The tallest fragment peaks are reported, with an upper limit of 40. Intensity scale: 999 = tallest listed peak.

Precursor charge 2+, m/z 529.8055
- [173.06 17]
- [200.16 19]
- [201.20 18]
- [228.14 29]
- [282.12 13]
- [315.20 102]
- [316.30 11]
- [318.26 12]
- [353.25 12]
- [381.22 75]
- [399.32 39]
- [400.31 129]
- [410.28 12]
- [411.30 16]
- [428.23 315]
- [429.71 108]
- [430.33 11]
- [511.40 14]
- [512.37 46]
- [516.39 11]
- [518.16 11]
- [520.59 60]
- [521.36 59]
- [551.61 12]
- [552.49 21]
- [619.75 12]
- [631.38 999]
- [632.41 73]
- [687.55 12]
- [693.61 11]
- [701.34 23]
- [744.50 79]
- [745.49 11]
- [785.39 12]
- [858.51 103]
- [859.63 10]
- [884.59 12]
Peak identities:
y(5)+	631.38
y(6)+ +I	744.50
y(7)+ +N	858.51
y(7)++	429.71
b(3)+ +SLN	315.20
b(4)+ +I	428.23
a(4)+	400.31
y(5)+ isotope	632.41
y(6)+ isotope	745.49
y(7)+ isotope	859.63
Call: SLNIPLM[+15.9949]VR 99%
Mods: oxidation on M7
Formula: C46H83N13O13S
Calculated mass: 1057.5954 Da
Mass error: +1.0 ppm
Bond coverage: 3 of 8
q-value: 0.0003
Source protein: Riboflavin biosynthesis protein RibBA (ribBA, Q186Q4)
Location: 66-74
Species: Clostridioides difficile
Measured neutral mass: 1057.596 Da
Order not shown by the fragments: S1-L2, P5-R9

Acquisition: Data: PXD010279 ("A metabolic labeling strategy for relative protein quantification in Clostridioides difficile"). Material from Clostridioides difficile 630 was analysed. Cytosolic protein from sonicated cells, 14N sample mixed 1:1 with 15N heavy standard, SDS-PAGE with 10 gel slices, in-gel trypsin digestion, iRT peptides; nanoLC C18 80 min gradient, LTQ Orbitrap Velos Pro, top-20 DDA. Sample details: strain: 630Δerm; material: cells; extract: cytosolic protein fraction; medium: brain heart infusion (BHI) complex medium; time: late exponential phase; internal standard: 15N-labelled cells grown on 15N-CDCM. The proteins underwent trypsin digestion. The fragmentation method was CID, and the measurements were made on LTQ Orbitrap Velos. Fragment masses are of low resolution, good to about 0.5 m/z.